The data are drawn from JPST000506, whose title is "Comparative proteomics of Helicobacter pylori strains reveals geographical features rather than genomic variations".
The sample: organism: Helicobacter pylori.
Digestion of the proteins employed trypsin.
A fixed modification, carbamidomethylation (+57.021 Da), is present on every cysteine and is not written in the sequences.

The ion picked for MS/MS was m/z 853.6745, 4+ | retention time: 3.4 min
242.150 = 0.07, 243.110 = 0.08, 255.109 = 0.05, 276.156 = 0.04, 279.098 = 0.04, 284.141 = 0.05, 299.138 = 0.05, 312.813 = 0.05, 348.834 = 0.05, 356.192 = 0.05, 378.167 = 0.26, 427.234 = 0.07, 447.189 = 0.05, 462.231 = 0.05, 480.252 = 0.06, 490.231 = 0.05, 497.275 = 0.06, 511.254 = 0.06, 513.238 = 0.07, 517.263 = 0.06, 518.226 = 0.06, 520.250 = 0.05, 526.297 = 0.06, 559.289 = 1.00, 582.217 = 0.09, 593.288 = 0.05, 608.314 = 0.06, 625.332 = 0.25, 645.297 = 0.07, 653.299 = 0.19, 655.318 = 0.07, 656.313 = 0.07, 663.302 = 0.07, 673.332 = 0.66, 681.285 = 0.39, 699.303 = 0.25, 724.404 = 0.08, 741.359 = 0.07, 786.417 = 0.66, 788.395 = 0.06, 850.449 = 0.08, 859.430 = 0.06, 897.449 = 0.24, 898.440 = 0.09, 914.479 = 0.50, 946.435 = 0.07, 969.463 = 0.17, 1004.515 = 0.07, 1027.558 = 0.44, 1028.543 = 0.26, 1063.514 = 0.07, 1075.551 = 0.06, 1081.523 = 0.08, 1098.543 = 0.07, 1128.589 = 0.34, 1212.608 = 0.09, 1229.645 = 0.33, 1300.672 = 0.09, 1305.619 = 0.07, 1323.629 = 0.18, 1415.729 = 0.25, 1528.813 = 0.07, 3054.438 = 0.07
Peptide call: VDYYGTPTALNQVGSVMSLDATTLQINPWEK (confidence 99%)
Molecular formula: C152H235N37O50S
Fragment assignments: y2 at 276.156 | y3 at 462.231 | y4 at 559.289 | y5 at 673.332 | y6 at 786.417 | y7 at 914.479 | y8 at 1027.558 | y9 at 1128.589 | y10 at 1229.645 | y11 at 1300.672 | y12 at 1415.729 | y13 at 1528.813 | b3 at 378.167 | b6 at 699.303 | b10 at 1081.523 | b12 at 1323.629 | y5-H2O at 655.318 | y5-NH3 at 656.313 | y7-NH3 at 897.449 | y10-NH3 at 1212.608 | b6-H2O at 681.285 | b10-H2O at 1063.514 | b12-H2O at 1305.619 | internal LQ at 242.150 | internal NQ at 243.110 | internal DY at 279.098 | internal PW at 284.141 | internal LNQ at 356.192 | internal ALNQ at 427.234 | internal MSLD at 447.189 | internal PTALN at 497.275 | internal PTALNQ at 625.332